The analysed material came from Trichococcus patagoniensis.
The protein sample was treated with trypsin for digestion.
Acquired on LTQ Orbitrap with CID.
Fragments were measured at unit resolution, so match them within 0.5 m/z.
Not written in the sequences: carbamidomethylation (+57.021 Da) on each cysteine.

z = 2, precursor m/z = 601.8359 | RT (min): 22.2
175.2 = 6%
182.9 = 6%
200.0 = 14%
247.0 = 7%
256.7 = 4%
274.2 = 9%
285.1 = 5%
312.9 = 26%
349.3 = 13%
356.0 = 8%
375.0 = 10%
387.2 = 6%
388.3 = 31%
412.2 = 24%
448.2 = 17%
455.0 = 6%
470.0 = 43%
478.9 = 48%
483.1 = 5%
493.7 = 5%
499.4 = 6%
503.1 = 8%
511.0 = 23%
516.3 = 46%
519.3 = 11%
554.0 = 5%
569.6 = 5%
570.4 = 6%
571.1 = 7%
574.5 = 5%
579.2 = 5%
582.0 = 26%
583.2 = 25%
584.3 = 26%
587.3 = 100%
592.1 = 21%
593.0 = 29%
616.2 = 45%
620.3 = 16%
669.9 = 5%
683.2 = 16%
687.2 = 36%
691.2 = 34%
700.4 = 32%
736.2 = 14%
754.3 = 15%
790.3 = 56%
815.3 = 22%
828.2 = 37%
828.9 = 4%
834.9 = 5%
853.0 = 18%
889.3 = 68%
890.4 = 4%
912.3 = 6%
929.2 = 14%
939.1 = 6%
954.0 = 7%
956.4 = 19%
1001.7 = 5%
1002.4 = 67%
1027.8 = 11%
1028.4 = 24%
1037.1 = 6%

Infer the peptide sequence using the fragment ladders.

Neutral precursor mass: 1201.657 Da, from m/z 601.8359 at charge 2+.

y ions: C-terminus first, starting mass water plus a proton (19.018):
y1 175.2: +156.2 = R
y2 274.2: +99.0 = V
y3 388.3: +114.1 = N
y4 516.3: +128.0 = K/Q
y5 587.3: +71.0 = A
y6 700.4: +113.1 = L/I
y7 828.2: +127.8 = K/Q
y8 956.4: +128.2 = K/Q
Final y -> MH+: 246.3 = possibly D + M, or F + V, or M(+15.99) + V

b ions, from the N-terminus, starting at a proton (1.007):
b2 247.0: +246.0 = possibly D + M, or F + V, or M(+15.99) + V
b3 375.0: +128.0 = K/Q
b4 503.1: +128.1 = K/Q
b5 616.2: +113.1 = L/I
b6 687.2: +71.0 = A
b7 815.3: +128.1 = K/Q
b8 929.2: +113.9 = N
b9 1028.4: +99.2 = V
How far from the last b ion to MH+ minus water? 156.3 = R

From these steps alone: {246.0}(K/Q)(K/Q)LA(K/Q)NVR. L is written for L/I.

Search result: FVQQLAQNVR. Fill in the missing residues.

246.0 = FV (calculated 246.137)
The whole peptide comes to 1201.657 Da, against 1201.657 measured.

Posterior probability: 0.99
Peak labels: 175.2 [y(1)+], 274.2 [y(2)+], 388.3 [y(3)+], 516.3 [y(4)+], 587.3 [y(5)+], 700.4 [y(6)+], 828.2 [y(7)+], 956.4 [y(8)+], 478.9 [y(8)++], 247.0 [b(2)+], 375.0 [b(3)+], 503.1 [b(4)+], 616.2 [b(5)+], 687.2 [b(6)+], 815.3 [b(7)+], 929.2 [b(8)+], 1028.4 [b(9)+], 683.2 [y(6)-NH3+], 912.3 [b(8)-NH3+], 593.0 [precursor-H2O++]